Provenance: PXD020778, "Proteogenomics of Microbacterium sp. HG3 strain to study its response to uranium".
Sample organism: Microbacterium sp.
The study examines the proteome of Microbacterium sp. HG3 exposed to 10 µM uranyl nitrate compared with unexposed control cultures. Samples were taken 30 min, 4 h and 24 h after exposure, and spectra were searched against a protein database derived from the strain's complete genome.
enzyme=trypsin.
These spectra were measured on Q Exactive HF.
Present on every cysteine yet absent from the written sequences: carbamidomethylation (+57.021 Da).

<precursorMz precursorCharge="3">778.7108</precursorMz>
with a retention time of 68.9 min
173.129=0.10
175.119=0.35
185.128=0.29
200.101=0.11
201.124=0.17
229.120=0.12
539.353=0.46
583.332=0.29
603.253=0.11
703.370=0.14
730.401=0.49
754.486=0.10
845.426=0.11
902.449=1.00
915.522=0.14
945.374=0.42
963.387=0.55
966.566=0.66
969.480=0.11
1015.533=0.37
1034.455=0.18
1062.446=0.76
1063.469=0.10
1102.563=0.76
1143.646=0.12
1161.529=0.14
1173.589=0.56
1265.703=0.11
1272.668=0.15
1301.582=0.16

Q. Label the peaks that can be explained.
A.
175.119 y1
583.332 y5
730.401 y6
845.426 y7
902.449 y8
1015.533 y9
1102.563 y10
1272.668 y12
603.253 b5
963.387 b9
1062.446 b10
1161.529 b11
945.374 b9-H2O
1301.582 b13-H2O
1034.455 a10
173.129 SL-CO internal
201.124 SL internal

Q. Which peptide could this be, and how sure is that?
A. MRAEDSEGSVVASLGDFGHLTR, probability 0.99

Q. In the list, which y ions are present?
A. y1, y5, y6, y7, y8, y9, y10 and y12.

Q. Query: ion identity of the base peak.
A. That's y8 at m/z 902.449, in other words the last 8 residues (GDFGHLTR), charge 1+.

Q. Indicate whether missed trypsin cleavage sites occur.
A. Missed after R2; count 1.